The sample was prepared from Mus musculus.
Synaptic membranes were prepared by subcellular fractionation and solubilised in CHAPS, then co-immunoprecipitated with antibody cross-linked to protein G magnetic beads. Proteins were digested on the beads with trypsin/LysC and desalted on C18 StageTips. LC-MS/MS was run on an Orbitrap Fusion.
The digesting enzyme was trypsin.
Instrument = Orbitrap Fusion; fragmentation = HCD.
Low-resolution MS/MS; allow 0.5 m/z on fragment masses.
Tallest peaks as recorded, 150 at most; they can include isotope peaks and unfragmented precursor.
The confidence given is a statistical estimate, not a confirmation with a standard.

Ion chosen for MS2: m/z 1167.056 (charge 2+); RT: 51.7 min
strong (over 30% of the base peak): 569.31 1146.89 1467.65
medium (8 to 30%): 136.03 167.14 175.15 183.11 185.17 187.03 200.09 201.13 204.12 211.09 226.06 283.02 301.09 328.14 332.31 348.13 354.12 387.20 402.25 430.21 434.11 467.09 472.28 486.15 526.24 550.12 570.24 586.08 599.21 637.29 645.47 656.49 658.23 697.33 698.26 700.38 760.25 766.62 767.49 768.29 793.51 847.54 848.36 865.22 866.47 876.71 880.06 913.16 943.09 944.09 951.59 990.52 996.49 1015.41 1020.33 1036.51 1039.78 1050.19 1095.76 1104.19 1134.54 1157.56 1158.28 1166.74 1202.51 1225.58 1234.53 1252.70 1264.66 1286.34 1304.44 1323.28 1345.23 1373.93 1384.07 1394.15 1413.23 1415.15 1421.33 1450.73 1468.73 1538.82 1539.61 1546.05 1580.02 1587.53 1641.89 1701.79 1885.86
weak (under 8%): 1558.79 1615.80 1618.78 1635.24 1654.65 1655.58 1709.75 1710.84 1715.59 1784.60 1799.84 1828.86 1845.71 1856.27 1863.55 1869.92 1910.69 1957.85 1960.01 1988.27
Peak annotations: y1+ 175.15 | y4+ 472.28 | y5+ 569.31 | y6+ 697.33 | y7+ 768.29 | y13+ 1467.65 | y14+ 1538.82 | y15+ 1701.79 | y17+ 1885.86 | b2+ 200.09 | b3+ 301.09 | b2-NH3+ 183.11 | b3-H2O+ 283.02 | b4-H2O+ 430.21 | b8-H2O+ 848.36 | b11-H2O+ 1202.51 | b15-H2O+ 1618.78 | precursor-H2O++ 1158.28 | immonium Y 136.03 | y5+ 13C 570.24 | y6+ 13C 698.26 | y13+ 13C 1468.73
Putative peptide: AQTFPSYAPEQSEEAQPPLSR
Reliability: 99%
Next best: none
Elemental formula: C102H153N27O36 | Calculated mass: 2332.0972 Da | Bonds covered: 11 of 20 | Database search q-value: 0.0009 | Source protein: Docking protein 6 (Dok6, Q2MHE5) | Organism: Mus musculus | Observed mass: 2332.097 Da | Residues the ladder does not order: A1-Q2, P5-S6, P9-E14, P18-S20